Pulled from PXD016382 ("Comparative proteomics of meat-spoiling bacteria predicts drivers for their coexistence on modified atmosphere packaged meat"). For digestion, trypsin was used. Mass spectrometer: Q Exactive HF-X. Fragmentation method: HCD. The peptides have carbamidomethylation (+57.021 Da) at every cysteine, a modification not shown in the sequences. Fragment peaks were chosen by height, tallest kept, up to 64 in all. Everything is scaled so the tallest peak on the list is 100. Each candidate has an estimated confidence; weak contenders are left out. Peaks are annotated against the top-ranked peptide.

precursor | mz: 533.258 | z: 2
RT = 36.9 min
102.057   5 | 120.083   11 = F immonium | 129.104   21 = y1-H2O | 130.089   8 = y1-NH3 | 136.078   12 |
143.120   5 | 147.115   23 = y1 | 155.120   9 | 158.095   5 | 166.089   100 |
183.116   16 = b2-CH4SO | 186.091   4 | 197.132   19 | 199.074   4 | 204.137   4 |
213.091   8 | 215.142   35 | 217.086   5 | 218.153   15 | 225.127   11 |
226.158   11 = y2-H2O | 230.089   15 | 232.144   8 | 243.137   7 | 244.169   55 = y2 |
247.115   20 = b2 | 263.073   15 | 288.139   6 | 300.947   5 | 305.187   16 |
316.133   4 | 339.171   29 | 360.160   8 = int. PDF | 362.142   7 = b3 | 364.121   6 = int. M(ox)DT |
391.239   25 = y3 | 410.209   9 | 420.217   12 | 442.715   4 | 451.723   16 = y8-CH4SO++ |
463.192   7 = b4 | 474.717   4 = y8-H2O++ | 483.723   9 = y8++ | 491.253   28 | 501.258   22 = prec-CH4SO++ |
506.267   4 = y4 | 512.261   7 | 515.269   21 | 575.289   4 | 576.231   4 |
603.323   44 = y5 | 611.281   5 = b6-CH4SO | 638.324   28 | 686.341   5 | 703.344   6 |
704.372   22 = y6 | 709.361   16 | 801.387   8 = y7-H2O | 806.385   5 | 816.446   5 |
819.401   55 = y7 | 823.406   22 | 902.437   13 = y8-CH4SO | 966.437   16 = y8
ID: VM(ox)DTPDFPK (prob. 0.99)
Monoisotopic mass: 1064.4848 Da | Cleavages seen: 8 of 8 | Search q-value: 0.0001 | Protein: NAD(P)-dependent oxidoreductase (BTBSAS_10138, A0A1D2LC33) | Location: 113-121 | Protein's organism: Brochothrix thermosphacta | Residues the ladder does not order: none